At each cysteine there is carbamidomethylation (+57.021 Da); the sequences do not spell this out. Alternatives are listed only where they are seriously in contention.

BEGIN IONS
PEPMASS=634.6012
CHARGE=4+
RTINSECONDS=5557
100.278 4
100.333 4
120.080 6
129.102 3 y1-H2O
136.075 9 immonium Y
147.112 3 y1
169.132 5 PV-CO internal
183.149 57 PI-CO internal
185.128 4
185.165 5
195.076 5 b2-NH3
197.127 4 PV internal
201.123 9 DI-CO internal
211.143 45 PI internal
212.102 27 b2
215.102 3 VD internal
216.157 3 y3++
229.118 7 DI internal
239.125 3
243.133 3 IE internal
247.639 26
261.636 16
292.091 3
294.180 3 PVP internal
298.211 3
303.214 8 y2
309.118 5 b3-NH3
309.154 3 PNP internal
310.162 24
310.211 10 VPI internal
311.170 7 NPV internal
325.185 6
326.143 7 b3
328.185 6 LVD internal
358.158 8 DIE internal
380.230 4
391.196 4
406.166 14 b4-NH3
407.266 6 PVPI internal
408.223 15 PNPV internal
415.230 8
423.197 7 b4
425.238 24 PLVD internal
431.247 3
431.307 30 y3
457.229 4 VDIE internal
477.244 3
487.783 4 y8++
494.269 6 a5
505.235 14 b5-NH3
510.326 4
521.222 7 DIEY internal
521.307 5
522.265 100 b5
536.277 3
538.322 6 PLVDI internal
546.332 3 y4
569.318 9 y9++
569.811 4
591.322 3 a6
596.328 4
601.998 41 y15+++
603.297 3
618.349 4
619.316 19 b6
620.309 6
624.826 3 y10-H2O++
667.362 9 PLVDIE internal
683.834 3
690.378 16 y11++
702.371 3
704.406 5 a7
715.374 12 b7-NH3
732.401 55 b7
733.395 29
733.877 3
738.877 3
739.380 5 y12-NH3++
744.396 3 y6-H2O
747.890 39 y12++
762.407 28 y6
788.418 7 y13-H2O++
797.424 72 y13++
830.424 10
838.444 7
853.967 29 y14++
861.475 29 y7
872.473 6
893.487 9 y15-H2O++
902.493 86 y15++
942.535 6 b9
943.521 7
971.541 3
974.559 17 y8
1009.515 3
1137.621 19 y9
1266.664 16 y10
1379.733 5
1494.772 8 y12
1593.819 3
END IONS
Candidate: NPNPVPIPLVDIEYLVESDKRK (strong, 95%) / PNNPVPIPLVDIEYLVESDKRK (very weak, 5%)
The peaks leave doubt about the order of one residue pair.
PTMs: none | Molecular formula: C115H187N29O35 | Theoretical neutral mass: 2534.3744 Da | Share of listed intensity explained: 81% | Bonds covered: 19 of 21 | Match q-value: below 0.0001 | Measured neutral mass: 2534.376 Da | Residues whose order the peaks leave open: N1-P2, E17-S18

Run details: Sample origin: Marchantia polymorpha. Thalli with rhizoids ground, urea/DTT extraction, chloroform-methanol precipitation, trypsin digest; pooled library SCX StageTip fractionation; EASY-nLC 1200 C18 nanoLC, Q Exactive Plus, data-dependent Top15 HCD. Recorded for this sample: run type: fraction series; material: thallus with rhizoids; pooled conditions: Tak-1, Tak-2, Mpfer-1, Mpmri-1; extract: strong cation exchange fractionation; fraction: SCX fraction 8. The protease here was trypsin. MS2 spectra: HCD, acquired on Q Exactive Plus.